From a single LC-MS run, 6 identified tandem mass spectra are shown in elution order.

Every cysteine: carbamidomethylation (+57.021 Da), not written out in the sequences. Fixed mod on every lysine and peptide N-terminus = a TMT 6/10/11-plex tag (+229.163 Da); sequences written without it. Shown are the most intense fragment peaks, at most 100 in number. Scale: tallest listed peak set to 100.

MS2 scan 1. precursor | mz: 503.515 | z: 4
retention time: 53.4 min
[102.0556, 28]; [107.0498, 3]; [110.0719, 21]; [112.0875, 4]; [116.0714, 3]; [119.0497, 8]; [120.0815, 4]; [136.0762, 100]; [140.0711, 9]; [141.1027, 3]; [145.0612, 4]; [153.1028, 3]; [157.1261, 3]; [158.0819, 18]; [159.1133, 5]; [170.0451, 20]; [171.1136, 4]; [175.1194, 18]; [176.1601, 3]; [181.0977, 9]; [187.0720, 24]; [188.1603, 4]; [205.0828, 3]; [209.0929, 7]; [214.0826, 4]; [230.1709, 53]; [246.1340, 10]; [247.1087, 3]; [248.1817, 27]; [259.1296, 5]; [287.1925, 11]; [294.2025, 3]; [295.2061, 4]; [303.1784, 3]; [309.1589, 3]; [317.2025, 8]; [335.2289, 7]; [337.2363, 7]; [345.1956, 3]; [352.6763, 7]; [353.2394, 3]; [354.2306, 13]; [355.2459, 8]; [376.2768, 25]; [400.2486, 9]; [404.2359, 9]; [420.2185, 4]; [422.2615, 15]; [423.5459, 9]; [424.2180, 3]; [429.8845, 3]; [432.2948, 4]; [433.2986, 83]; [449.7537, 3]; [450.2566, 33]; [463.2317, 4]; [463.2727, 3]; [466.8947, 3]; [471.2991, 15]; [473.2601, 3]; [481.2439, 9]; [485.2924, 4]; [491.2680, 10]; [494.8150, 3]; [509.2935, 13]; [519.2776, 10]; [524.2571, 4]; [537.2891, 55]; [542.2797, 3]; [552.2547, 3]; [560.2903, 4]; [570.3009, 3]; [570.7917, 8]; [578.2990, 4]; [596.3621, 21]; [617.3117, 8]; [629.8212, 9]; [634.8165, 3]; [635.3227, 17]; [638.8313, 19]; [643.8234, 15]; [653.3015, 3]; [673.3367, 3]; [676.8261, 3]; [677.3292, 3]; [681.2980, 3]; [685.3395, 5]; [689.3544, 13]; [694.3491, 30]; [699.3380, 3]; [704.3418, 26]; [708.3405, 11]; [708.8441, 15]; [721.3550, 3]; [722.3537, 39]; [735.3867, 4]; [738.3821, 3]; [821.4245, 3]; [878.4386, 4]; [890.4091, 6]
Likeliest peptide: GYSPTHREEEYGK
Est. probability: 99%
Other candidates: n/a
Calculated mass: 2010.0212 Da | Intensity explained: 52% | Bond coverage: 10 of 12 | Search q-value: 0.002
Assigned peaks:
imm(E): 102.0556
imm(H): 110.0719
imm(R-NH3): 112.0875
imm(Y): 136.0762
cleaved tag: 230.1709
b1: 287.1925
y1: 376.2768
a2: 422.2615
y2: 433.2986
b2: 450.2566
a3: 509.2935
b3-H2O: 519.2776
THRE internal: 524.2571
b3: 537.2891
HREE internal: 552.2547
y7++: 570.3009
b8-NH3++: 570.7917
y3: 596.3621
y8-H2O++: 629.8212
b9-H2O++: 634.8165
y8++: 638.8313
b9++: 643.8234
y9++: 689.3544
b10-H2O++: 699.3380
b10++: 708.3405
b10++ M+1: 708.8441
b5: 735.3867

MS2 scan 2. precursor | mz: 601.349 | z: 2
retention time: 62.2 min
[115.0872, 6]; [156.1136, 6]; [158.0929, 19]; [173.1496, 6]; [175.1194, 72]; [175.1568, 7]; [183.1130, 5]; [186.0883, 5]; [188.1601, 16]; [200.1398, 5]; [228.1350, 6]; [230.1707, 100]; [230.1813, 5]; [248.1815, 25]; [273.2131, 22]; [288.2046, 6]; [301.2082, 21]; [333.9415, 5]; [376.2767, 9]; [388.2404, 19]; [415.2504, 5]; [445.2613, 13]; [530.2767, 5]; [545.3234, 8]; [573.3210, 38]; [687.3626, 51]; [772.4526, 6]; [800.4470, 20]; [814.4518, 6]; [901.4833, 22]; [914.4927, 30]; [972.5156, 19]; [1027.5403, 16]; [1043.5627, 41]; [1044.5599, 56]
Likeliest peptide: ASGQNLNLR
Est. probability: 99%
Other candidates: n/a
Calculated mass: 1200.6778 Da | Intensity explained: 67% | Bond coverage: 8 of 8 | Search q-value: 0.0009
Assigned peaks:
y1-NH3: 158.0929
y1: 175.1194
GQ internal: 186.0883
NL-CO internal: 200.1398
NL internal: 228.1350
cleaved tag: 230.1707
a1: 273.2131
y2: 288.2046
b1: 301.2082
b2: 388.2404
b3: 445.2613
a4: 545.3234
b4: 573.3210
b5: 687.3626
a6: 772.4526
b6: 800.4470
y7: 814.4518
y8: 901.4833
b7: 914.4927

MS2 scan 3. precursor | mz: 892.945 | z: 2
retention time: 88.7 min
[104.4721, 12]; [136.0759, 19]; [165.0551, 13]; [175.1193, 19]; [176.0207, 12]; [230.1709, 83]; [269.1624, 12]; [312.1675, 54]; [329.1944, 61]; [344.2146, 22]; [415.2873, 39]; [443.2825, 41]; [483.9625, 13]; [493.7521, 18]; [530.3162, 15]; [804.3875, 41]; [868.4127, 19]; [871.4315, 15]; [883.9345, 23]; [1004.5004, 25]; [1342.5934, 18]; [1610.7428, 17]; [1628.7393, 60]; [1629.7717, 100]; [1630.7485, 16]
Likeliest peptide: GGVSCGGLSYSTTPGR
Est. probability: 99%
Other candidates: n/a
Calculated mass: 1783.8726 Da | Intensity explained: 65% | Bond coverage: 8 of 15 | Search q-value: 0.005
Assigned peaks:
imm(Y): 136.0759
y1: 175.1193
cleaved tag: 230.1709
y3-NH3: 312.1675
y3: 329.1944
b2: 344.2146
a3: 415.2873
b3: 443.2825
b4: 530.3162
b7: 804.3875
y8: 868.4127
precursor-H2O++: 883.9345
b9: 1004.5004
y13: 1342.5934
b15: 1610.7428

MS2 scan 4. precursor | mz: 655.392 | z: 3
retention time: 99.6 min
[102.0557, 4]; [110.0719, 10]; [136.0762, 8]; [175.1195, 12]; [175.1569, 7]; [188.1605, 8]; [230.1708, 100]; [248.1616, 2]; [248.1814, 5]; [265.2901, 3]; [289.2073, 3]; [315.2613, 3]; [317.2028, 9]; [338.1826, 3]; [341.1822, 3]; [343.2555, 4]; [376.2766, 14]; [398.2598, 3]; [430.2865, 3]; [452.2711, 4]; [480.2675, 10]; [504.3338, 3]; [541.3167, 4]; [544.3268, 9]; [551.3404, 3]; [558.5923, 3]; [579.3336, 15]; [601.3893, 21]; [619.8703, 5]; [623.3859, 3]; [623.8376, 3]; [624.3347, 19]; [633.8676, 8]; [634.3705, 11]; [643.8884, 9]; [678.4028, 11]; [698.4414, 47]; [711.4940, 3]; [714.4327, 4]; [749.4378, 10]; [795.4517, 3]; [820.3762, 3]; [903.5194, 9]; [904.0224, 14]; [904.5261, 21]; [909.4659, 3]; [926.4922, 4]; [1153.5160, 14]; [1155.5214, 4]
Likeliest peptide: SYVVACKPPQK
Est. probability: 99%
Other candidates: n/a
Calculated mass: 1963.1533 Da | Intensity explained: 60% | Bond coverage: 10 of 10 | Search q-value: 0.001
Assigned peaks:
imm(Y): 136.0762
cleaved tag: 230.1708
a1: 289.2073
b1: 317.2028
y1: 376.2766
a2: 452.2711
b2: 480.2675
y2: 504.3338
a3: 551.3404
b3: 579.3336
y3: 601.3893
b7++: 633.8676
b7++ M+1: 634.3705
y7++: 643.8884
b4: 678.4028
y4: 698.4414
b5: 749.4378
b6: 909.4659

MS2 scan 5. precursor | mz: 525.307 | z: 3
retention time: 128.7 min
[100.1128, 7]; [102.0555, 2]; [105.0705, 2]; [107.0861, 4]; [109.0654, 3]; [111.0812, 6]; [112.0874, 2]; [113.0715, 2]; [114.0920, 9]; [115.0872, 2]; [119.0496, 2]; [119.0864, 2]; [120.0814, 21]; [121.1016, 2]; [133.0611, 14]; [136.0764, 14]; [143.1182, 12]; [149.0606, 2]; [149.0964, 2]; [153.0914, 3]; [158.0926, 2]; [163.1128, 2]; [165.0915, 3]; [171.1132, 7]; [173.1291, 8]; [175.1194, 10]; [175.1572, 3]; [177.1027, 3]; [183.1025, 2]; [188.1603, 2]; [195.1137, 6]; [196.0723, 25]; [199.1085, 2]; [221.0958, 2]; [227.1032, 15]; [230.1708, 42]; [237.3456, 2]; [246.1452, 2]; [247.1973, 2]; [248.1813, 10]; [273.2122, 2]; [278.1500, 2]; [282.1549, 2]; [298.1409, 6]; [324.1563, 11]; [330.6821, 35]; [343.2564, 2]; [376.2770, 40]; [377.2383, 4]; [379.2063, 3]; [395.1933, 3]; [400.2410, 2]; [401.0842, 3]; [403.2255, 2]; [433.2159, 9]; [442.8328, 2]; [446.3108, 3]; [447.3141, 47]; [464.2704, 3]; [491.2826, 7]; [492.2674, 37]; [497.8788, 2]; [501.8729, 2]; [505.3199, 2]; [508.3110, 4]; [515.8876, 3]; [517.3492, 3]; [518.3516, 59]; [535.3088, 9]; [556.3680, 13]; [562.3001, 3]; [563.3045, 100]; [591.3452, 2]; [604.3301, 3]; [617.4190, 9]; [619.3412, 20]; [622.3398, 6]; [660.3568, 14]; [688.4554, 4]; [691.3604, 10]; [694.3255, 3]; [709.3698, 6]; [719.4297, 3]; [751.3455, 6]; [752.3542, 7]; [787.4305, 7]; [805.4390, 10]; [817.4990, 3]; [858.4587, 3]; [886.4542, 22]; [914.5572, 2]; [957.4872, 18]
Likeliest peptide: FDAPPEAVAAK
Est. probability: 99%
Other candidates: n/a
Calculated mass: 1572.8917 Da | Intensity explained: 59% | Bond coverage: 10 of 10 | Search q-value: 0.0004
Assigned peaks:
imm(E): 102.0555
imm(F): 120.0814
AV-CO internal: 143.1182
AV internal: 171.1132
PP internal: 195.1137
PE-CO internal: 199.1085
PE internal: 227.1032
cleaved tag: 230.1708
PEA internal: 298.1409
PPE internal: 324.1563
y1: 376.2770
b1: 377.2383
APPE internal: 395.1933
y2: 447.3141
a2: 464.2704
b2: 492.2674
y3: 518.3516
a3: 535.3088
b3: 563.3045
y4: 617.4190
b4: 660.3568
y5: 688.4554
y6: 817.4990
a6: 858.4587
b6: 886.4542
y7: 914.5572
b7: 957.4872

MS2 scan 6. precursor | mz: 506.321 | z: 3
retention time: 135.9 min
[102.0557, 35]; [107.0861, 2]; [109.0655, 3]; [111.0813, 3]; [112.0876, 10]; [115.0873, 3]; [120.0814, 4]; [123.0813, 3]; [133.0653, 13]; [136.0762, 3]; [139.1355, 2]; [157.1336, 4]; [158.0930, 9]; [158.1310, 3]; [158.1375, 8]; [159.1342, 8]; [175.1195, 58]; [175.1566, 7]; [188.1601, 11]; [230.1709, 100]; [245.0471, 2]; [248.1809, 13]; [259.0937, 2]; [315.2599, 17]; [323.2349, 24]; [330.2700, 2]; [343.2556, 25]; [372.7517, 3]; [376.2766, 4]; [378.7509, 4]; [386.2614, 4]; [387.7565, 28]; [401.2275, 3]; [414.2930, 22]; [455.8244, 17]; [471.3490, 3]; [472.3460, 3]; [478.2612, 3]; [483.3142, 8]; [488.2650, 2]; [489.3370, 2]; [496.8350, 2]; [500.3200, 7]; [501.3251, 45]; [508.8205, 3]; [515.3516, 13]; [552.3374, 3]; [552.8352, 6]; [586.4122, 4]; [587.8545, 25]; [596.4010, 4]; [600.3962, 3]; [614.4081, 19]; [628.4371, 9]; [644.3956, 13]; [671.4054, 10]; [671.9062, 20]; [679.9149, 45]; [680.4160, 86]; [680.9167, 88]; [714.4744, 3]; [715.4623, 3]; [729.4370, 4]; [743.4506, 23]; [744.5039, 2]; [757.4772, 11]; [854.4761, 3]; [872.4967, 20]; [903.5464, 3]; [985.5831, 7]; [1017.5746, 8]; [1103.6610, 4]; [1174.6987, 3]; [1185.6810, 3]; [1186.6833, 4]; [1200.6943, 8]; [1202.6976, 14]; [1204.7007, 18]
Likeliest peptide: LASLEELKR
Est. probability: 99%
Other candidates: n/a
Calculated mass: 1515.9390 Da | Intensity explained: 54% | Bond coverage: 8 of 8 | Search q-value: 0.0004
Assigned peaks:
imm(E): 102.0557
imm(R-NH3): 112.0876
y1-NH3: 158.0930
y1: 175.1195
cleaved tag: 230.1709
a1: 315.2599
y3++: 323.2349
b1: 343.2556
y4-H2O++: 378.7509
y4++: 387.7565
b2: 414.2930
b3-H2O: 483.3142
precursor-H2O+++: 500.3200
b3: 501.3251
y6++: 508.8205
y2-NH3: 515.3516
y7++: 552.3374
a4: 586.4122
y8++: 587.8545
b4-H2O: 596.4010
ELK internal: 600.3962
b4: 614.4081
y3-NH3: 628.4371
a5: 715.4623
EELK internal: 729.4370
b5: 743.4506
y4-NH3: 757.4772
b6: 872.4967
y5: 903.5464
b7: 985.5831
y7: 1103.6610
y8: 1174.6987

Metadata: Proteins were digested with trypsin. MS/MS acquired on Q Exactive HF.